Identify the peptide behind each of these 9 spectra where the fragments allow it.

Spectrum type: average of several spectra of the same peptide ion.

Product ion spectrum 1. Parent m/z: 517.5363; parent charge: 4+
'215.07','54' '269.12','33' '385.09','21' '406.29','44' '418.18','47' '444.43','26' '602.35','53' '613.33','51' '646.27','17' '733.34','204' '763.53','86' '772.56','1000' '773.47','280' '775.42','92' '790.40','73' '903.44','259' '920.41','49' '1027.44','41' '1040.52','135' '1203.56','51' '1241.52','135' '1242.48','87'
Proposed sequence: SLLPLPDKYHGLTDVDKR (prob. 90%)
PTMs: none | Molecular formula: C93H151N25O28 | Theoretical neutral mass: 2066.1160 Da
Fragment assignments: 418.18 [y3], 733.34 [y6], 763.53 [y13-H2O++], 772.56 [y13++], 903.44 [y8], 1027.44 [b9], 1040.52 [y9]

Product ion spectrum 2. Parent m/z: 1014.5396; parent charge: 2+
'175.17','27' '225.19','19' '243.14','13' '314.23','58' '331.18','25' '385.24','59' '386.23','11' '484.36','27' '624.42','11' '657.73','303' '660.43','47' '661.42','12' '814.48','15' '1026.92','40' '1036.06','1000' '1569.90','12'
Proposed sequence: SIAAVSADGLLALADEAERR (prob. 60%); else another sequence or form (prob. 40%)
Fragment assignments: 175.17 [y1], 314.23 [y2-NH3], 331.18 [y2], 657.73 [y12++], 660.43 [y5], 661.42 [y5 M+1], 1569.90 [y15-NH3]

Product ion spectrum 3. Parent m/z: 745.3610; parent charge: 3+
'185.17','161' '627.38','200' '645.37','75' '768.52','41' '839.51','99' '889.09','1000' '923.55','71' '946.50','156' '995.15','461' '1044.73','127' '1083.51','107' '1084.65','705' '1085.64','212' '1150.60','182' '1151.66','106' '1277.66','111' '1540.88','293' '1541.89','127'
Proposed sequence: RRHEDPDEDPEAEAELVVK (prob. 90%)
PTMs: none | Molecular formula: C93H148N28O36 | Theoretical neutral mass: 2233.0611 Da
Fragment assignments: 889.09 [b15++], 995.15 [b17++], 1044.73 [b18++], 1084.65 [y10], 1085.64 [y10 M+1], 1150.60 [b9], 1151.66 [b9 M+1], 1540.88 [y14], 1541.89 [y14 M+1]

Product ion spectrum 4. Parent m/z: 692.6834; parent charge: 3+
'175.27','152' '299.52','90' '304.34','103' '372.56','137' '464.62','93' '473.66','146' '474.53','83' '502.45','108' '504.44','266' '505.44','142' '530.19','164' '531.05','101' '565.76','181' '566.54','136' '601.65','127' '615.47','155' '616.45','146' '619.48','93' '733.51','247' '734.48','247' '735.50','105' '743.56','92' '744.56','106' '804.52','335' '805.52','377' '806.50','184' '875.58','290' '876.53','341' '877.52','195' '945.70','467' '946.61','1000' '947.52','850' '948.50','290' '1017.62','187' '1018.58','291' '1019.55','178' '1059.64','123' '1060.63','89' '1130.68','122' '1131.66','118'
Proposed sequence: RFPTLQSDIAAAAN[+0.9840]DSLER (prob. 75%); else RFPTLQ[+0.9840]SDIAAAANDSLER (prob. 25%)
Fragment assignments, assuming the first: 175.27 [y1], 304.34 [y2 or b2], 372.56 [b6++], 473.66 [b8++], 502.45 [b4], 504.44 [y4], 530.19 [b9++], 565.76 [b10++], 615.47 [b5], 619.48 [y5], 734.48 [y6], 735.50 [y6 M+1], 743.56 [b6], 805.52 [y7], 806.50 [y7 M+1], 876.53 [y8], 877.52 [y8 M+1], 945.70 [b8], 1018.58 [y10], 1019.55 [y10 M+1]

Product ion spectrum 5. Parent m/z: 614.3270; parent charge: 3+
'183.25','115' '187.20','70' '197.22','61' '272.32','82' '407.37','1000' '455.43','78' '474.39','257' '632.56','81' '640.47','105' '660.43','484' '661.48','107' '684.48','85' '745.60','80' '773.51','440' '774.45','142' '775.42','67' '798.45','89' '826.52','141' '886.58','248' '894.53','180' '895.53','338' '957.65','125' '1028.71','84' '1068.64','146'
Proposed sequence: RGLFHSDAALLTDPATR (prob. 90%)
PTMs: none | Molecular formula: C80H129N25O25 | Theoretical neutral mass: 1839.9591 Da
Fragment assignments: 197.22 [b2-NH3], 407.37 [b7++], 474.39 [b4], 660.43 [y6], 661.48 [y6 M+1], 684.48 [y13++], 773.51 [y7], 774.45 [y7 M+1], 886.58 [y8], 957.65 [y9], 1028.71 [y10], 1068.64 [b10]

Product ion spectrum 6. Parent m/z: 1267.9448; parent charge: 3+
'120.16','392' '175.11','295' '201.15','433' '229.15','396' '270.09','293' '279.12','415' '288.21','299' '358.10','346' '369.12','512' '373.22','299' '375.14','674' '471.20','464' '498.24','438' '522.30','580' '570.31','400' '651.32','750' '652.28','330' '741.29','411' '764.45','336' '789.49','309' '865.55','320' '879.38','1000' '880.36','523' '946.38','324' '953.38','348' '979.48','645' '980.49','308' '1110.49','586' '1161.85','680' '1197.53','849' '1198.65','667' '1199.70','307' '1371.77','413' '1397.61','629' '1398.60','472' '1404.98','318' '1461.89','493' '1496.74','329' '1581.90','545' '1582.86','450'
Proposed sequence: VEELVM[+15.9949]QTLNNLAEEGFATEAVEASMNTIEFSLR (prob. 99%)
PTMs: oxidation on M6 | Molecular formula: C163H261N41O59S2 | Theoretical neutral mass: 3800.8125 Da
Fragment assignments: 120.16 [immonium F], 175.11 [y1], 201.15 [a2], 229.15 [b2], 270.09 [y2-H2O], 288.21 [y2], 358.10 [b3], 375.14 [y3], 471.20 [b4], 522.30 [y4], 570.31 [b5], 651.32 [y5], 652.28 [y5 M+1], 764.45 [y6], 865.55 [y7], 946.38 [b8], 979.48 [y8], 980.49 [y8 M+1], 1110.49 [y9], 1197.53 [y10], 1198.65 [y10 M+1], 1397.61 [y12], 1398.60 [y12 M+1], 1496.74 [y13]

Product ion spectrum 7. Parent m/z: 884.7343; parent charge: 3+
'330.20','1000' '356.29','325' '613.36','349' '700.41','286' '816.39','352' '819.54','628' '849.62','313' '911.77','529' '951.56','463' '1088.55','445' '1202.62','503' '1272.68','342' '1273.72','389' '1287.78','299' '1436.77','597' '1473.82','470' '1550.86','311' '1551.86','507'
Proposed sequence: SIEADNSLDYAAN[+0.9840]LSHMLGFDDPR (prob. 45%); else SIEADN[+0.9840]SLDYAANLSHMLGFDDPR (prob. 15%); else another sequence or form (prob. 40%)
Fragment assignments, assuming the first: 330.20 [b3], 613.36 [b6-NH3], 700.41 [b7-NH3], 819.54 [y7], 911.77 [y16++], 1287.78 [y11], 1473.82 [y13]

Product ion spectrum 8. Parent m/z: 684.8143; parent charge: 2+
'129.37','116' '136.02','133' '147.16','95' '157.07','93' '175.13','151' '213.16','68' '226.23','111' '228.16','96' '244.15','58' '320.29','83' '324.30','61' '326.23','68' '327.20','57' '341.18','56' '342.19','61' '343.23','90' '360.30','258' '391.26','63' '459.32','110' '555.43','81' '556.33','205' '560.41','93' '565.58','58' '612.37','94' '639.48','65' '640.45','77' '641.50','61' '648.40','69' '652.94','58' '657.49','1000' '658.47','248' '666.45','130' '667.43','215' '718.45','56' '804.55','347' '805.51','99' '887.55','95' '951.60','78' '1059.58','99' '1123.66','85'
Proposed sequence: SSAGDM[+15.9949]FPTVGQR (prob. 99%)
PTMs: oxidation on M6 | Molecular formula: C56H89N17O21S | Theoretical neutral mass: 1367.6140 Da
Fragment assignments: 147.16 [a2], 157.07 [b2-H2O], 175.13 [b2 or y1], 228.16 [b3-H2O], 320.29 [y6-H2O++], 342.19 [y3-H2O], 343.23 [y3-NH3], 360.30 [y3], 459.32 [y4], 560.41 [y5], 639.48 [y6-H2O], 640.45 [y6-NH3], 657.49 [y6], 658.47 [y6 M+1], 804.55 [y7], 805.51 [y7 M+1], 951.60 [y8], 1123.66 [y10]

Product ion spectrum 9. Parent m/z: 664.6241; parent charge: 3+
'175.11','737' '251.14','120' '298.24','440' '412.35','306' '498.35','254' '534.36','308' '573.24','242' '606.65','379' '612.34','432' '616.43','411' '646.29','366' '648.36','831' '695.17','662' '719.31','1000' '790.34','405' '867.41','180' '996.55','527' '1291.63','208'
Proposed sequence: SSSNVEPPEFGAAADGDADR (prob. 90%)
PTMs: none | Molecular formula: C81H122N24O35 | Theoretical neutral mass: 1990.8504 Da
Fragment assignments: 175.11 [y1 or b2], 646.29 [y13++], 648.36 [y6], 695.17 [y14++], 719.31 [y7], 790.34 [y8], 1291.63 [y13]

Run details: The origin of the sample is Zea mays. Fragmentation was carried out by HCD. The fragment scans are low resolution (about ±0.5 m/z).